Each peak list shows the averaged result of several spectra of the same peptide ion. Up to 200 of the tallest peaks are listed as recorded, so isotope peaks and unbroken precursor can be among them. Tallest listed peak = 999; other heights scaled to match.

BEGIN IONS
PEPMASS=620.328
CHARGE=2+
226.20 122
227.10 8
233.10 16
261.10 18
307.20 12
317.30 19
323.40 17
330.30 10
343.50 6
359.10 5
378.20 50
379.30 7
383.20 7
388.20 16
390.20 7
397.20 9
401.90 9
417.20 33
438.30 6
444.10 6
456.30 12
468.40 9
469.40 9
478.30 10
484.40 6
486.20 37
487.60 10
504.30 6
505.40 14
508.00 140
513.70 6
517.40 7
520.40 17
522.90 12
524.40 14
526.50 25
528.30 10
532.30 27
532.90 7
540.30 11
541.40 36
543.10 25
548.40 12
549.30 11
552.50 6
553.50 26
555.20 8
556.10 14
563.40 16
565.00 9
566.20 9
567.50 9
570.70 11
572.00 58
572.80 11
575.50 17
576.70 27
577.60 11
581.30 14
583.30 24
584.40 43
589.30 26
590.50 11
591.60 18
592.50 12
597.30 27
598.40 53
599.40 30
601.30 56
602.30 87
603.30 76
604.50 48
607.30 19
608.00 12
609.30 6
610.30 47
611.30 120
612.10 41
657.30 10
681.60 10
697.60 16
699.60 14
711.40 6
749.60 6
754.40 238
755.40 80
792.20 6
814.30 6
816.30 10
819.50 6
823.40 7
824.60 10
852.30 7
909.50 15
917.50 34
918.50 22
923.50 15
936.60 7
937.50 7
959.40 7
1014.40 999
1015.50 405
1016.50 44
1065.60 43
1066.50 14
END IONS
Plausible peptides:
* PKPYPNPEAAR [99%]
Modifications: none; Theoretical neutral mass: 1238.6408 Da; Intensity explained: 60%
What each peak is:
- 226.20: b(2)
- 486.20: b(4)
- 508.00: y(9)(2+)
- 572.00: y(10)(2+)
- 583.30: b(5)
- 611.30: prec-18(2+)
- 754.40: y(7)
- 755.40: y(7) isotope
- 917.50: y(8)
- 918.50: y(8) isotope
- 1014.40: y(9)
- 1015.50: y(9) isotope
- 1065.60: b(10)
- 1066.50: b(10) isotope

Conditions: The sample analysed here came from Rattus norvegicus. MS/MS fragmentation: CID. MS2 resolution: low (0.5 m/z tolerance).